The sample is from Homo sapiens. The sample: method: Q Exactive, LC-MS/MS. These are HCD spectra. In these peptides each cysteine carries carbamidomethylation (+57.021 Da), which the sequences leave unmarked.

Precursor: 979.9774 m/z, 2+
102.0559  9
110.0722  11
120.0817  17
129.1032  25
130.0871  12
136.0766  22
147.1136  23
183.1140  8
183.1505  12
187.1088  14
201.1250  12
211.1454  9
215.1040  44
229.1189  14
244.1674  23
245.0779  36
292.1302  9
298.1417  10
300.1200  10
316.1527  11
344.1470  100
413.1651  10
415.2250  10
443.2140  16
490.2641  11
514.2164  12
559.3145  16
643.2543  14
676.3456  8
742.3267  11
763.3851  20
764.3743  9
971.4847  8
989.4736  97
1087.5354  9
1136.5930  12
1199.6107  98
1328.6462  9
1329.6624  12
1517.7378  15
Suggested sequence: VDEVSTEPIPESWRSEV - 0.99
Modified residues: none
Elemental formula: C85H131N21O32
Mass error: +6.8 ppm
Taxon: Homo sapiens
Order not shown by the fragments: V1-D2, S5-T6, P8-I9, P10-S12, R14-V17
Ion assignments: 344.15 -> b3+; 1199.61 -> y10+; 989.47 -> y8+; 215.10 -> b2+; 245.08 -> DE internal; 443.21 -> b4+; 229.12 -> y2-H2O+; 187.11 -> a2+; 183.15 -> PI-CO internal; 490.26 -> y4+; 316.15 -> a3+; 742.33 -> b7-H2O+; 1328.65 -> y11+; 211.15 -> PI internal; 102.06 -> immonium E; 676.35 -> y5+